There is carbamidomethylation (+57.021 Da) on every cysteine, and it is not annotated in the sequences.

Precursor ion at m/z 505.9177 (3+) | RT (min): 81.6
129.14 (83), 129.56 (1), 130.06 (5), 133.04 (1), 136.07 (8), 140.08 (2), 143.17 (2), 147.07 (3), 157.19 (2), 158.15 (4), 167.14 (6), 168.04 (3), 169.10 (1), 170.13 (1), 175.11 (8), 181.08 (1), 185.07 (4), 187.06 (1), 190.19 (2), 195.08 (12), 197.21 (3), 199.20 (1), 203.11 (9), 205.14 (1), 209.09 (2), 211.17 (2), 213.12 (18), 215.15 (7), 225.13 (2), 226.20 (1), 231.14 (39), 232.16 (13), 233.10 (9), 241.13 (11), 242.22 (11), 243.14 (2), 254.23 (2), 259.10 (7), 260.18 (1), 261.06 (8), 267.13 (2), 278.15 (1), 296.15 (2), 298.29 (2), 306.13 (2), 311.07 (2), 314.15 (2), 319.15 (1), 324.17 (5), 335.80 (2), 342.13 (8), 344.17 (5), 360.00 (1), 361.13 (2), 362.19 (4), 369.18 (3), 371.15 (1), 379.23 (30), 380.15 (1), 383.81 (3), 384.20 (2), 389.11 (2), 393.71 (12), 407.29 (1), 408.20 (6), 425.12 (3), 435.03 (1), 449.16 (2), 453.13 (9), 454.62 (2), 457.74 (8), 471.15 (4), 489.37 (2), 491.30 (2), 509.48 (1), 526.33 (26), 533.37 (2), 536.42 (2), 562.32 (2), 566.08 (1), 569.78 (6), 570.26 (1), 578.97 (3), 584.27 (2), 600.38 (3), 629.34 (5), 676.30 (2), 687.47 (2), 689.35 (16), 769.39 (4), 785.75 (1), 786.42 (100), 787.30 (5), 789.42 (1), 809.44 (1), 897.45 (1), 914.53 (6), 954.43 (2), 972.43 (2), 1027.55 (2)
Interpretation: EETELKPYFFGR 0.99
Chemical formula: C71H102N16O21 | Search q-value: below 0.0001 | Precursor neutral mass: 1514.731 Da
Fragment matches: 136.07 [imm Y] | 158.15 [y1-NH3] | 175.11 [y1] | 215.15 [y2-NH3] | 231.14 [a2] | 232.16 [y2] | 241.13 [b2-H2O] | 259.10 [b2] | 342.13 [b3-H2O] | 362.19 [y3-NH3] | 379.23 [y3] | 380.15 [y3 13C] | 393.71 [y6 2+] | 457.74 [y7 2+] | 471.15 [b4-H2O] | 526.33 [y4] | 578.97 [y9 2+] | 629.34 [y10 2+] | 689.35 [y5] | 769.39 [y6-NH3] | 786.42 [y6] | 787.30 [y6 13C] | 914.53 [y7] | 1027.55 [y8]

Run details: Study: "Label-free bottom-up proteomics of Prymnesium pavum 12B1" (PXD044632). The sample under study is from Prymnesium parvum. The sample: strain: 12B1; material: lyophilized cell pellet; extract: tryptic peptides (urea/SDS lysate). enzyme=trypsin. The fragmentation method was HCD, and the measurements were made on Orbitrap Fusion. MS2 resolution: low (0.5 m/z tolerance).